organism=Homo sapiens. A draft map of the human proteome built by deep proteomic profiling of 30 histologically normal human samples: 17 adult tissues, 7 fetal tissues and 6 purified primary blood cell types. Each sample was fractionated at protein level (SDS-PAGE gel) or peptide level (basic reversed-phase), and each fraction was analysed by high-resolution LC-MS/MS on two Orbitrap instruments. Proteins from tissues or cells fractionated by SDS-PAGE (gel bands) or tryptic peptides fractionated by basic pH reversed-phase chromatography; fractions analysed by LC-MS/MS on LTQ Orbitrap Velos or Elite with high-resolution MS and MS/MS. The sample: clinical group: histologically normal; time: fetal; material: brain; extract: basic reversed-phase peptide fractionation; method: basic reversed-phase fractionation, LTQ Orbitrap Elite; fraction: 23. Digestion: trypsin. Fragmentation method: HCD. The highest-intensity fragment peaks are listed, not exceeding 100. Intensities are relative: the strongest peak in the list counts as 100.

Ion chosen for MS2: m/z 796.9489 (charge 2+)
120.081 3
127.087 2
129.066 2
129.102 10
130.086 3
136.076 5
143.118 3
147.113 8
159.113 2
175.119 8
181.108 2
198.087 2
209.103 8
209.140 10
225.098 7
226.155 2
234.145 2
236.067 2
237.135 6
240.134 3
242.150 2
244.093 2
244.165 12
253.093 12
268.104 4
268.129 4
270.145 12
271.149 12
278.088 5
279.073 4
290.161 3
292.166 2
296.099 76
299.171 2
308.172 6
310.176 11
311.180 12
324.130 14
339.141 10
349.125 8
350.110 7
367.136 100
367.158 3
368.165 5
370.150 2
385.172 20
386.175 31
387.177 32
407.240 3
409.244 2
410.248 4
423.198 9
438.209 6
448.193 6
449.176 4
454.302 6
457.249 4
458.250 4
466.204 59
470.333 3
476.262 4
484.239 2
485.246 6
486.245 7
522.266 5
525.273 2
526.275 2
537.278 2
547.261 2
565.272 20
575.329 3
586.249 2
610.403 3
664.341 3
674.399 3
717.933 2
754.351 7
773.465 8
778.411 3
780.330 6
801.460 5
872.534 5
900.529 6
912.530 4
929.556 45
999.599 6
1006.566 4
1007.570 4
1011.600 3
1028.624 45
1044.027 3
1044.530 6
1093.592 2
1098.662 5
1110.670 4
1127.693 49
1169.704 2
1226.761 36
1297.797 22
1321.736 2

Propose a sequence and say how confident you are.
[Carbamyl]-DHAVVVGVYRPLPK 99%

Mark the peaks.
147.113 → y1
244.165 → y2
454.302 → y4
610.403 → y5
773.465 → y6
872.534 → y7
929.556 → y8
1028.624 → y9
1127.693 → y10
1226.761 → y11
1297.797 → y12
717.933 → y13²⁺
296.099 → b2
367.136 → b3
466.204 → b4
565.272 → b5
664.341 → b6
129.102 → y1-H2O
130.086 → y1-NH3
226.155 → y2-H2O
912.530 → y8-NH3
1011.600 → y9-NH3
1110.670 → y10-NH3
278.088 → b2-H2O
349.125 → b3-H2O
448.193 → b4-H2O
547.261 → b5-H2O
268.104 → a2
339.141 → a3
438.209 → a4
537.278 → a5
181.108 → int. HA-CO
209.103 → int. HA
308.172 → int. HAV
407.240 → int. HAVV
476.262 → int. GVYR
136.076 → Imm-Y

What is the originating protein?
RNA 2'-O-methyltransferase FBLL1 (FBLL1, A6NHQ2), residues 317 to 330.

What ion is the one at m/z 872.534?
m/z 872.534 is due to y7, that is, the last 7 residues (VYRPLPK), charge 1+.